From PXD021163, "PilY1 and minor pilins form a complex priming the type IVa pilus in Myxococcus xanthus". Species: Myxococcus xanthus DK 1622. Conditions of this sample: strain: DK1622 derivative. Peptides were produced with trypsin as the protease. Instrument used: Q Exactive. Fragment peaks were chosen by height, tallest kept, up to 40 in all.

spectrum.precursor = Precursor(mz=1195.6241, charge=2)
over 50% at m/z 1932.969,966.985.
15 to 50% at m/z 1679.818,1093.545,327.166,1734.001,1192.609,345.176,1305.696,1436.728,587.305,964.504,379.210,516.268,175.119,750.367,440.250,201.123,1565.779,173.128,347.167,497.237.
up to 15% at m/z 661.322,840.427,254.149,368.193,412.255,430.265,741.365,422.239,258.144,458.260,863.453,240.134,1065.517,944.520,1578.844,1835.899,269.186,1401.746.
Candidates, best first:
  SLGSLPGVNEMLVETLYAHGFR (confidence 0.90)
Mods: none
Monoisotopic mass: 2389.2100 Da
Precursor mass error: +9.9 ppm
Share of listed intensity explained: 82%
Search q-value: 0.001
From protein: Transcription termination/antitermination protein NusA (nusA, Q1DAM8)
Location: 388-409
Species: Myxococcus xanthus
Observed mass: 2389.234 Da
Order not fixed by the main ion series: S1-L2, G7-V8, G20-F21
Interpreted peaks:
  173.13 a2
  175.12 y1
  201.12 b2
  240.13 b3-H2O
  254.15 int. PGV
  258.14 b3
  327.17 b4-H2O
  345.18 b4
  368.19 int. PGVN
  379.21 y3
  430.27 a5
  440.25 b5-H2O
  458.26 b5
  497.24 int. PGVNE
  516.27 y4
  587.31 y5
  750.37 y6
  863.45 y7
  964.50 y8
  966.99 y17 2+
  1093.55 y9
  1192.61 y10
  1305.70 y11
  1436.73 y12
  1565.78 y13
  1679.82 y14
  1835.90 y16
  1932.97 y17